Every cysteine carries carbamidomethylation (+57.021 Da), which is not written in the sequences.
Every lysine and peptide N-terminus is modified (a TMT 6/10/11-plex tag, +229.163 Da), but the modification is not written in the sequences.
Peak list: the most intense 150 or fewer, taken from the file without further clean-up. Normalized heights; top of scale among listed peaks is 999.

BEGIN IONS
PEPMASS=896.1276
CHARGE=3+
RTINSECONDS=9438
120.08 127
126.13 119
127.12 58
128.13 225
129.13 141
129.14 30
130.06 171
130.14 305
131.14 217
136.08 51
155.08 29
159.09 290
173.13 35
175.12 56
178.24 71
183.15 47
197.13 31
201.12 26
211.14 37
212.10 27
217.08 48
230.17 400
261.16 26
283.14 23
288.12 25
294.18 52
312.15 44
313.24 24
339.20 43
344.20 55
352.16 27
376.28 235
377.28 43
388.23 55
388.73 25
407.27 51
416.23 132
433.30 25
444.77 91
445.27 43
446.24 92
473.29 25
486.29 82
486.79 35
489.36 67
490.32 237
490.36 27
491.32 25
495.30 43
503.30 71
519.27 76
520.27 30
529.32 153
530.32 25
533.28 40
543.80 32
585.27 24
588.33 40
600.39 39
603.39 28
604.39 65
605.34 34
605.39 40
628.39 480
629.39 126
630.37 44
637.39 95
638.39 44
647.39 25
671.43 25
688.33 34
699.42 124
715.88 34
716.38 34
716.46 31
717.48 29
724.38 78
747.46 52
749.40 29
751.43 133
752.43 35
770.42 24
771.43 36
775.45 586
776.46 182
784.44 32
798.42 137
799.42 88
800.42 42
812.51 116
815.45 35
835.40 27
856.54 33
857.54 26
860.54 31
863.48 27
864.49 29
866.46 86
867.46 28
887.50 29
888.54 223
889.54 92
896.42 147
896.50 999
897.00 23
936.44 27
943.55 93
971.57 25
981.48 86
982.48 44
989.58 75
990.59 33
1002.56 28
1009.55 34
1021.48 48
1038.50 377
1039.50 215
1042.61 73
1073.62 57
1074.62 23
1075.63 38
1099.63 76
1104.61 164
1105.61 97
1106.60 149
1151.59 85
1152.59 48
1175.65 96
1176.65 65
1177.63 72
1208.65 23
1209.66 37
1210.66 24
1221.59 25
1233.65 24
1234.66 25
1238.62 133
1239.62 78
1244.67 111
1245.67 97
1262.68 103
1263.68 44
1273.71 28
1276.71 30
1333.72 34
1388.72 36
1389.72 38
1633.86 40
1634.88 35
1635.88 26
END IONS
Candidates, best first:
  ADIVFLTDASWSIGDDNFNK [99%]
PTMs: only the fixed ones | Elemental formula: C116[13C]8H186N26[15N]2O38 | Monoisotopic mass: 2685.3692 Da | Precursor mass error: -3.1 ppm | Explained intensity: 57% | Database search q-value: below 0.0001 | Neutral mass: 2685.361 Da
Annotated peaks: b5+ (775.45) | b4+ (628.39) | cleaved tag (230.17) | y7+ (1038.50) | tag reporter (130.14) | immonium W (159.09) | y2+ (490.32) | y1+ (376.28) | tag reporter (128.13) | b6+ (888.54) | tag reporter (131.14) | y7+ iso1 (1039.50) | b5+ iso1 (776.46) | b8+ (1104.61) | b3+ (529.32) | tag reporter (129.13) | y9+ (1238.62) | y4+ (751.43) | b2+ (416.23) | immonium F (120.08) | b4+ iso1 (629.39) | tag reporter (126.13) | b10-H2O+ (1244.67) | b10+ (1262.68) | b8+ iso1 (1105.61) | b10-H2O+ iso1 (1245.67) | b9+ (1175.65) | y3+ (637.39) | b6+ iso1 (889.54) | y5+ (866.46) | y6+ (981.48) | y8+ (1151.59) | y9+ iso1 (1239.62) | b7+ (989.58) | b9+ iso1 (1176.65) | tag reporter (127.12) | a5+ (747.46) | y8+ iso1 (1152.59) | int TD (217.08) | y7-NH3+ (1021.48) | y3+ iso1 (638.39) | b10+ iso1 (1263.68) | y6+ iso1 (982.48) | y1+ iso1 (377.28) | a4+ (600.39) | y4+ iso1 (752.43) | int SI-CO (173.13) | b7+ iso1 (990.59) | a6+ (860.54) | tag reporter (129.14) | y5+ iso1 (867.46) | int SI (201.12) | int FL (261.16) | b3+ iso1 (530.32) | y2-NH3+ (473.29) | b7-H2O+ (971.57) | y9-NH3+ (1221.59) | int TDA (288.12)

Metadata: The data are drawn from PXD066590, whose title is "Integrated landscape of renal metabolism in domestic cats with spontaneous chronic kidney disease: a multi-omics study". Organism: Felis catus. Recorded for this sample: material: kidney cortex. Enzyme: trypsin. Instrument = Orbitrap Fusion Lumos.